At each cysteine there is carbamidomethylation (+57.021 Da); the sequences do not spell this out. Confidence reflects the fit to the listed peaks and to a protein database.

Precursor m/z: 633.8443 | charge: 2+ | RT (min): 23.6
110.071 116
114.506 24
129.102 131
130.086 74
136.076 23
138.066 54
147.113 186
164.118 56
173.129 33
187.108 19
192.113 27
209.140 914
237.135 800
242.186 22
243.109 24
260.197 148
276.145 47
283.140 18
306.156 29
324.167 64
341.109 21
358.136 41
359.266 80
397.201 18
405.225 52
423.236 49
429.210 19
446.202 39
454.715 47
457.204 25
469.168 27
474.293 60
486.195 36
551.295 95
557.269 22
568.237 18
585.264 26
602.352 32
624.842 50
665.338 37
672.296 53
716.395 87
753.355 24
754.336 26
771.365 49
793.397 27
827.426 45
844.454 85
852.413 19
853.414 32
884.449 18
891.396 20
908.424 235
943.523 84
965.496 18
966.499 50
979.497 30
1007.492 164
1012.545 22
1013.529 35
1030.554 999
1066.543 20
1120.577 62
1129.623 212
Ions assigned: imm(H) 110.071 | y(1)-H2O 129.102 | y(1)-NH3 130.086 | y(1) 147.113 | int VS 187.108 | a(2) 209.140 | b(2) 237.135 | y(2)-H2O 242.186 | int QN 243.109 | y(2) 260.197 | b(3)-H2O 306.156 | b(3) 324.167 | int NQD 358.136 | y(3) 359.266 | b(7)(2+) 397.201 | b(4)-H2O 405.225 | b(4) 423.236 | int SVQN 429.210 | b(8)-NH3(2+) 446.202 | b(8)(2+) 454.715 | int NQDV 457.204 | y(4) 474.293 | int QNQD 486.195 | b(5) 551.295 | y(5) 602.352 | prec-H2O(2+) 624.842 | b(6) 665.338 | y(6) 716.395 | b(7) 793.397 | y(7)-NH3 827.426 | y(7) 844.454 | b(8)-NH3 891.396 | b(8) 908.424 | y(8) 943.523 | a(9) 979.497 | b(9) 1007.492 | y(9)-H2O 1012.545 | y(9)-NH3 1013.529 | y(9) 1030.554 | b(10) 1120.577 | y(10) 1129.623
Putative IDs:
  HVSVQNQDVLK: almost certain
Elemental formula: C54H91N17O18
Monoisotopic mass: 1265.6728 Da
Order taken from the database: none

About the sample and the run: The study's record names Sulfurospirillum multivorans and Sulfurospirillum cavolei NBRC 109482. Conditions of this sample: material: cells; extract: crude extract, short SDS gel cleanup. The digestion used trypsin. Precursors were fragmented using HCD; instrument: Orbitrap Fusion.